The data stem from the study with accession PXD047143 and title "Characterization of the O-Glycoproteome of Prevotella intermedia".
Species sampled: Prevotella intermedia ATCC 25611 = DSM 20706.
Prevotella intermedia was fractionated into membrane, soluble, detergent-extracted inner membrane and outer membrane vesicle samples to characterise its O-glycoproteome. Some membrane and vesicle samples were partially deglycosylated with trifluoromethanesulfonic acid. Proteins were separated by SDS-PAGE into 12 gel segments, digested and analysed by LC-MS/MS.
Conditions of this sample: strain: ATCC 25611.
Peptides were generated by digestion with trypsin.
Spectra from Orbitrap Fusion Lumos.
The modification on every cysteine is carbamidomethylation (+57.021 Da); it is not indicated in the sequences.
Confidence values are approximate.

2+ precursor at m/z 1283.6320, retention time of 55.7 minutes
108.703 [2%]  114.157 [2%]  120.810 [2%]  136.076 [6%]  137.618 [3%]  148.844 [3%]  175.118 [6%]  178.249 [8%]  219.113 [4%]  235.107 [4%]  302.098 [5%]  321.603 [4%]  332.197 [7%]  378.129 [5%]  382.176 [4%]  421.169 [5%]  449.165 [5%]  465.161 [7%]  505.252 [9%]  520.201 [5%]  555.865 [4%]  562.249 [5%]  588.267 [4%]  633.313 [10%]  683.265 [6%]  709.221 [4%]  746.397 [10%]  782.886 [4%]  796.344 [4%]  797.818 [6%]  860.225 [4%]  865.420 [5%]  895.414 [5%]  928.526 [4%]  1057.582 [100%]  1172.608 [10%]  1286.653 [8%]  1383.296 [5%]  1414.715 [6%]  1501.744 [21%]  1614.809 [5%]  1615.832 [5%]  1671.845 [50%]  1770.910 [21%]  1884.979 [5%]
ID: YAN(+0.98)DFALVGLSQNDPTLLQCGIR
Certainty: 0.95
Not ruled out: none found
Modified residues: deamidation on N3
Chemical formula: C112H176N30O37S
Calculated mass: 2565.2533 Da
Mass error: -1.5 ppm
Intensity explained: 77%
Residues whose order the peaks leave open: Y1-A2, N3-D4, F5-A6, P15-L17, C20-I22
Labelled peaks:
108.703 [2%](none)  114.157 [2%](none)  120.810 [2%](none)  136.076 [6%](Y immonium)  137.618 [3%](none)  148.844 [3%](none)  175.118 [6%](y(1)+)  178.249 [8%](none)  219.113 [4%](internal FA)  235.107 [4%](b(2)+)  302.098 [5%](internal AN(+0.98)D)  321.603 [4%](none)  332.197 [7%](internal FAL)  378.129 [5%](internal N(+0.98)DF)  382.176 [4%](none)  421.169 [5%](none)  449.165 [5%](internal AN(+0.98)DF)  465.161 [7%](b(4)+)  505.252 [9%](y(4)+)  520.201 [5%](none)  555.865 [4%](none)  562.249 [5%](none)  588.267 [4%](none)  633.313 [10%](y(5)+)  683.265 [6%](b(6)+)  709.221 [4%](none)  746.397 [10%](y(6)+)  782.886 [4%](none)  796.344 [4%](b(7)+)  797.818 [6%](none)  860.225 [4%](none)  865.420 [5%](none)  895.414 [5%](b(8)+)  928.526 [4%](none)  1057.582 [100%](y(9)+)  1172.608 [10%](y(10)+)  1286.653 [8%](y(11)+)  1383.296 [5%](none)  1414.715 [6%](y(12)+)  1501.744 [21%](y(13)+)  1614.809 [5%](y(14)+)  1615.832 [5%](none)  1671.845 [50%](y(15)+)  1770.910 [21%](y(16)+)  1884.979 [5%](none)